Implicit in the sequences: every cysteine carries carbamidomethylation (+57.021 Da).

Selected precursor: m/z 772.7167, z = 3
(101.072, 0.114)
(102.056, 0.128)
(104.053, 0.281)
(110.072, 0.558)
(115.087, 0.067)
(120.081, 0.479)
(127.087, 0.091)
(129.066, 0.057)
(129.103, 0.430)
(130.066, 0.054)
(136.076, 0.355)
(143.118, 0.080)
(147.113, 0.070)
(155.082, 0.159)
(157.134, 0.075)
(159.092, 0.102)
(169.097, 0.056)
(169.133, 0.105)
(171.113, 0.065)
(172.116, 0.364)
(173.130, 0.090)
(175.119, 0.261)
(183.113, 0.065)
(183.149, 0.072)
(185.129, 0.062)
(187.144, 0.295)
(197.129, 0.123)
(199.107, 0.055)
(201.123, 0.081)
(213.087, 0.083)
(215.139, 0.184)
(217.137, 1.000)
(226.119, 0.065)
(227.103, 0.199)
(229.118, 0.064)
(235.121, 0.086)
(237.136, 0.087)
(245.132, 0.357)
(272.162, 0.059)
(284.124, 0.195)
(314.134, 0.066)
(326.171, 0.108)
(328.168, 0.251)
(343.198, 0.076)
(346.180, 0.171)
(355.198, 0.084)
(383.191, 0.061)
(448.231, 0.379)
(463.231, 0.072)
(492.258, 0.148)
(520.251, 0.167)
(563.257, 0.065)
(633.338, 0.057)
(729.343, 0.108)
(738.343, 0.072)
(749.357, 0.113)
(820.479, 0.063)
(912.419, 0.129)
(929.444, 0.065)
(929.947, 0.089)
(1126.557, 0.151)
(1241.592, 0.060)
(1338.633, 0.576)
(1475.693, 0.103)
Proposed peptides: {"MLTLGPEVHPDTIYSVDWSR": "confident"}
Formula: C104H158N26O32S; Matched intensity: 73%; Cleavages seen: 12 of 19; Source protein: Coronin-1A (CORO1A, P31146); Residues: 167-186; Neutral mass: 2315.128 Da; Residues whose order the peaks leave open: M1-L2, G5-V8, T12-I13, S15-V16, W18-S19
Peak identities: 217.14 [a2]; 1338.63 [y11]; 110.07 [immonium H]; 448.23 [y3]; 245.13 [b2]; 136.08 [immonium Y]; 187.14 [int. LT-CO]; 104.05 [immonium M]; 175.12 [y1]; 328.17 [b3-H2O]; 227.10 [int. PE]; 284.12 [int. GPE]; 215.14 [int. LT]; 346.18 [b3]; 155.08 [int. GP]; 1126.56 [y9]; 912.42 [y7]; 102.06 [immonium E]; 197.13 [int. LT-H2O]; 749.36 [y6]; 729.34 [y12-H2O++]; 326.17 [int. PEV]; 1475.69 [y12]; 159.09 [immonium W]; 127.09 [int. GP-CO]; 929.95 [y16++ isotope]; 237.14 [int. VH]; 235.12 [int. HP]; 213.09 [int. PD]; 201.12 [int. EV-CO]; 143.12 [int. LG-CO]; 463.23 [int. PEVH]; 738.34 [y12++]; 314.13 [int. PDT]; 929.44 [y16++]; 171.11 [int. LG]; 563.26 [y4]; 229.12 [int. EV]; 383.19 [int. GPEV]; 1241.59 [y10]; 272.16 [int. TLG]; 199.11 [int. PE-CO]

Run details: The biological source of the sample is Homo sapiens. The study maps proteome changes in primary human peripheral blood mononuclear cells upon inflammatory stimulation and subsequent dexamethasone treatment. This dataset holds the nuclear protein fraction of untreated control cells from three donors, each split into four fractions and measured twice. Sample details: material: peripheral blood mononuclear cells; treatment: untreated control; extract: nuclear proteins; method: Q Exactive LC-MS/MS. Fragmentation was carried out by HCD.